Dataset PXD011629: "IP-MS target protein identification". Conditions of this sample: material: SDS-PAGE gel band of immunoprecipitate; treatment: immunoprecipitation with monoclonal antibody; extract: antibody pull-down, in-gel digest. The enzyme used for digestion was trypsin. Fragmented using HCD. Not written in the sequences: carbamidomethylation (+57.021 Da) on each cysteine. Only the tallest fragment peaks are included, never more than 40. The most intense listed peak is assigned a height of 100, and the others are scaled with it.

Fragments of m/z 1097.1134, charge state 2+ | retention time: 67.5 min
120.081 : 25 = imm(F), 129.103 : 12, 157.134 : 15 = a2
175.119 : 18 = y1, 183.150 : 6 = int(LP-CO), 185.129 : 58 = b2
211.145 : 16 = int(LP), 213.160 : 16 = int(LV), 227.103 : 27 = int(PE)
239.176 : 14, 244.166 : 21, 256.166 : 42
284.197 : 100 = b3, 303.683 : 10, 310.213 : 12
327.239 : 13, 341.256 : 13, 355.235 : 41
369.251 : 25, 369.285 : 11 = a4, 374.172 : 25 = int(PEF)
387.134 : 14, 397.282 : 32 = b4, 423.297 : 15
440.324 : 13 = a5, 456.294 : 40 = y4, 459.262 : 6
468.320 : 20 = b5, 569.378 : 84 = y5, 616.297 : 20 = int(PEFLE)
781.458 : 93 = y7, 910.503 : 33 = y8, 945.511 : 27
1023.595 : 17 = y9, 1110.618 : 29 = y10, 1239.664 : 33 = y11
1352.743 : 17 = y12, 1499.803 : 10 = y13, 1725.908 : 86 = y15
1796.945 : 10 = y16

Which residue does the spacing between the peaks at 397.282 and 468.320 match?
The match is alanine (A): gap 71.038, residue mass 71.037.

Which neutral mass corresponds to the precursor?
First m/z − 1.00728, then × 2: 2192.212 Da.

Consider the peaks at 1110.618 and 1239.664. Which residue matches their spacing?
The residue matching the gap of 129.046 is glutamate (E), residue mass 129.043.

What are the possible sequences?
1. ALVLAPEFLESLEPDLPALR (prob. 99%)

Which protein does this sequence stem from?
Long-chain fatty acid transport protein 3 (SLC27A3, Q5K4L6, Homo sapiens), residues 217 to 236.